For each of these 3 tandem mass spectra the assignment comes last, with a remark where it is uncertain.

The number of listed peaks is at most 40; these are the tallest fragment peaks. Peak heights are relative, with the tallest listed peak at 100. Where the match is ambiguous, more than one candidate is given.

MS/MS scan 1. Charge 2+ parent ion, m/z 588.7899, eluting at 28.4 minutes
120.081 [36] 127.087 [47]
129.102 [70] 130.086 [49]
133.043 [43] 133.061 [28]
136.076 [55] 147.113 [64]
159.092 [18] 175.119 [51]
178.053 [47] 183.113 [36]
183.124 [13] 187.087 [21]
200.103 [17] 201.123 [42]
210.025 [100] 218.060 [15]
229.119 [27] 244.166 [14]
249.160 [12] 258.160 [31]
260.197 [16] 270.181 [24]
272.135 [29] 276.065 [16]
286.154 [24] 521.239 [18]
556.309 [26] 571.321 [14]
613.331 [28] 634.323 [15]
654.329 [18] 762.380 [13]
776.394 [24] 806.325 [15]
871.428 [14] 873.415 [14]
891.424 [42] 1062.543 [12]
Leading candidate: VWEQIDQMK
Match confidence: 0.99
Formula: C52H81N13O16S; Precursor mass error: +0.6 ppm; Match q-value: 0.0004; Protein: Cytoplasmic dynein 1 heavy chain 1 (DYNC1H1, Q14204); Position in protein: 1339-1347; Measured neutral mass: 1175.565 Da
Assigned peaks: y1 = 147.113, y4 = 521.239, y5 = 634.323, y6 = 762.380, y7 = 891.424, b2 = 286.154, y1-H2O = 129.102, y1-NH3 = 130.086, y7-H2O = 873.415, a2 = 258.160, Imm-W = 159.092

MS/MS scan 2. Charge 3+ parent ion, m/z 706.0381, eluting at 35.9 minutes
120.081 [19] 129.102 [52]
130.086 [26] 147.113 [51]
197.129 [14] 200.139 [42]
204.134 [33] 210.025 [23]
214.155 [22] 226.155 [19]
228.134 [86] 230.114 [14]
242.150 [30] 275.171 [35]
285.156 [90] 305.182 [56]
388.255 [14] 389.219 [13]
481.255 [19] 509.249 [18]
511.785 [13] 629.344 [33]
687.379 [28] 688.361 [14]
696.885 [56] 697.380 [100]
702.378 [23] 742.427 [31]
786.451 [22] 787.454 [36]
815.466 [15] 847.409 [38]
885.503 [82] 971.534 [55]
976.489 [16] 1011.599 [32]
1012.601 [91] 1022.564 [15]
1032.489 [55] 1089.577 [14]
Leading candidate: MREIVLTQIGQC[Carbamidomethyl]GNQIGAK
Match confidence: 0.99
Formula: C88H154N28O28S2; Precursor mass error: -0.2 ppm; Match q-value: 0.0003; Protein: Tubulin beta-8 chain (TUBB8, Q3ZCM7); Position in protein: 1-19; Measured neutral mass: 2115.092 Da
Assigned peaks: y1 = 147.113, y3 = 275.171, y4 = 388.255, y7 = 687.379, y8 = 847.409, y10 = 1032.489, b5 = 629.344, b6 = 742.427, b8 = 971.534, y1-H2O = 129.102, y1-NH3 = 130.086, y2-H2O = 200.139, b18-H2O²⁺ = 976.489
Probably co-isolated: QLFHPEQLITGK (2+), giving y2 = 204.134, b2 = 242.150, y3 = 305.182, b3 = 389.219, y8 = 885.503, y9 = 1022.564

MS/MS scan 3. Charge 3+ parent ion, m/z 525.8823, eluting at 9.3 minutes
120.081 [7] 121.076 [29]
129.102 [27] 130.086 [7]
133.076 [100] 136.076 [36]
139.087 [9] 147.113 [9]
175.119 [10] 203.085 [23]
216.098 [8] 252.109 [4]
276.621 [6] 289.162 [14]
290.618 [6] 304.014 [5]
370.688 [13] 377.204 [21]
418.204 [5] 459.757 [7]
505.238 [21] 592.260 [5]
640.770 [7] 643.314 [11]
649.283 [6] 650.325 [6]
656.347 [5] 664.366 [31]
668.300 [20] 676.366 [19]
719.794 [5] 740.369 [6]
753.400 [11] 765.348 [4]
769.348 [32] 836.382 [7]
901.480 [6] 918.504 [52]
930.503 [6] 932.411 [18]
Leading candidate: MM[Oxidation]NGGHYTYSENR
Match confidence: 0.50
Runners-up: M[Oxidation]MNGGHYTYSENR 0.50
Protein: Parkinson disease protein 7 (PARK7, Q99497); Position in protein: 133-145; Measured neutral mass: 1574.625 Da
Assigned peaks (top candidate): y1 = 175.119, y2 = 289.162, y3 = 418.204, y4 = 505.238, y5 = 668.300, y6 = 769.348, y7 = 932.411, y10²⁺ = 592.260, y11²⁺ = 649.283, y11-NH3²⁺ = 640.770, int GGH = 252.109, Imm-Y = 136.076

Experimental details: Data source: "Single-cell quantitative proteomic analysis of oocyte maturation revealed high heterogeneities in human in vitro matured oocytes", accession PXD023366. The sample analysed here came from Homo sapiens. The proteins had been digested by trypsin. Instrument: Q Exactive HF; fragmentation: HCD.